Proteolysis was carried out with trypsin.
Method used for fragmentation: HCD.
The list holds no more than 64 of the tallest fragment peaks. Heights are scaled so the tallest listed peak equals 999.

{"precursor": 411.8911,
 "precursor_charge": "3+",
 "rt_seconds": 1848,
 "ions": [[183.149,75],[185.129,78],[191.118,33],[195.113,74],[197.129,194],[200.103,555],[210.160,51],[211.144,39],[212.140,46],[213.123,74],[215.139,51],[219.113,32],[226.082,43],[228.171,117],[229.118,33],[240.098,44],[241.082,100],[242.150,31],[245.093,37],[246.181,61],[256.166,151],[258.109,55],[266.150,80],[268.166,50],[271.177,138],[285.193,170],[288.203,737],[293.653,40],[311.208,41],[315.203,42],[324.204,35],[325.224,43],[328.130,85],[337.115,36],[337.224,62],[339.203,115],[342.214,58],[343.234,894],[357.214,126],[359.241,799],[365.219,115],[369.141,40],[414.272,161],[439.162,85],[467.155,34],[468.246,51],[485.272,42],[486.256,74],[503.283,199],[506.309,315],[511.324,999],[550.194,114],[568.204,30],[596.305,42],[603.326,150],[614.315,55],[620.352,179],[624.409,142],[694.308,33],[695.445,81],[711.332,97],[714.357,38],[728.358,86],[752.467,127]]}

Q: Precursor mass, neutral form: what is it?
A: Using (m/z − 1.00728) × 3, the mass is 1232.651 Da.

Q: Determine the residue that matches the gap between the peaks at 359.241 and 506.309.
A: Gap of 147.068 observed, consistent with residue mass 147.068 for phenylalanine (F).

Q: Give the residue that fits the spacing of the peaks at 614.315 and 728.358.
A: The step is 114.043; asparagine (N) has residue mass 114.043 and matches it.

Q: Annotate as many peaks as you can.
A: 288.203 y(2) +IR | 359.241 y(3) +A | 506.309 y(4) +F | 620.352 y(5) +N | 228.171 b(2) +KV | 357.214 b(3) +E | 486.256 b(4) +E | 614.315 b(5) +Q | 728.358 b(6) +N | 271.177 y(2)-NH3 | 342.214 y(3)-NH3 | 603.326 y(5)-NH3 | 210.160 b(2)-H2O | 211.144 b(2)-NH3 | 339.203 b(3)-H2O | 468.246 b(4)-H2O | 596.305 b(5)-H2O | 711.332 b(6)-NH3

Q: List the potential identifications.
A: KVEEQNFAIR
How sure: almost certain, 99%
Alternatives: none close

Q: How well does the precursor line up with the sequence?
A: The theoretical m/z is 411.8911, which gives an error of +0.1 ppm.

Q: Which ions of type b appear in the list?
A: b2, b3, b4, b5 and b6.

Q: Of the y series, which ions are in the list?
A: y2, y3, y4 and y5.

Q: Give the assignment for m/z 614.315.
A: mz=614.315; ion=b(5); description=the first 5 residues (KVEEQ), charge 1+